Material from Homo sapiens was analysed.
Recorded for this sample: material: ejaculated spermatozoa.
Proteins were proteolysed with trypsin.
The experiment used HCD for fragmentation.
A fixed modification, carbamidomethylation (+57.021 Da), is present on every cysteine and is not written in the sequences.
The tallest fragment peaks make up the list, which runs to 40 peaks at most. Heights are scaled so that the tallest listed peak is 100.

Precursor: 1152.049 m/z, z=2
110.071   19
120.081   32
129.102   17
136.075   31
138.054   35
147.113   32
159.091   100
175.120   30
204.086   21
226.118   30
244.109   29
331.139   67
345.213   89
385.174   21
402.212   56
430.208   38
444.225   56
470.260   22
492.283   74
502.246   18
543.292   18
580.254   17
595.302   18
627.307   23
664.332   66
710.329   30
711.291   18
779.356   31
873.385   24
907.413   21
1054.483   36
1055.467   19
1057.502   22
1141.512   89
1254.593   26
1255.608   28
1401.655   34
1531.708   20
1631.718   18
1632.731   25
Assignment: VSGWLQ(deam)TEFLSFQDGDFPTK
Assignment confidence: probable
Elemental formula: C107H151N23O34
Calculated mass: 2302.0794 Da
Explained intensity: 67%
Bond coverage: 12 of 19
From protein: Acrosin-binding protein (ACRBP, Q8NEB7)
Position in protein: 456-475
Observed mass: 2302.083 Da
Assignments: Imm-W = 159.091, y10 = 1141.512, y3 = 345.213, y4 = 492.283, internal SGW = 331.139, y6 = 664.332, a4 = 402.212, internal SGWL = 444.225, b4 = 430.208, y9 = 1054.483, y12 = 1401.655, y1 = 147.113, Imm-F = 120.081, y7 = 779.356, b3-H2O = 226.118, internal GW = 244.109, y11 = 1254.593, y8 = 907.413, b5 = 543.292, y1-H2O = 129.102